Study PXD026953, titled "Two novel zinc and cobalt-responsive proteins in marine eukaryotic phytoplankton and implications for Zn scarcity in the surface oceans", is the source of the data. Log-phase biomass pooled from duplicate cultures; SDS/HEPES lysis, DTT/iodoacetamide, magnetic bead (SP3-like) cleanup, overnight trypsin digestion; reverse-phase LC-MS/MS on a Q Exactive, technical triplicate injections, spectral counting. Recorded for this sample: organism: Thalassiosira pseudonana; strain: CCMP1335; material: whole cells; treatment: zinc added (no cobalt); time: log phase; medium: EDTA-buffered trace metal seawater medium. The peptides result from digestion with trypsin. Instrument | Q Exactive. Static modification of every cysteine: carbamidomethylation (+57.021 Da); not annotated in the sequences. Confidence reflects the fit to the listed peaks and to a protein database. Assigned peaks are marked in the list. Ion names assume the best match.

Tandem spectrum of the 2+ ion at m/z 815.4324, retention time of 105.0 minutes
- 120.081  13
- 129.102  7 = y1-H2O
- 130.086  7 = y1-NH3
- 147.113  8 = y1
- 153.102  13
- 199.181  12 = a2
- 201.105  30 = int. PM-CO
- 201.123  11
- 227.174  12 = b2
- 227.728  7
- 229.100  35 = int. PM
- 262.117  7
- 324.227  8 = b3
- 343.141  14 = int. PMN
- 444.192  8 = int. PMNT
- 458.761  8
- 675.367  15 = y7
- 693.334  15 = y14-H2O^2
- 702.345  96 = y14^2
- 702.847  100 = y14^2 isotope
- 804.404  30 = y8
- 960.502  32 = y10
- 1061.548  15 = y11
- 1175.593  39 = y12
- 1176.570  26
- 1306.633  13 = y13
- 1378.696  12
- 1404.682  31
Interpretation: ILPMNTGVEGGETAIK (0.99)
Theoretical neutral mass: 1628.8444 Da
Mass error: +3.6 ppm
Cleavages seen: 8 of 15
Observed mass: 1628.850 Da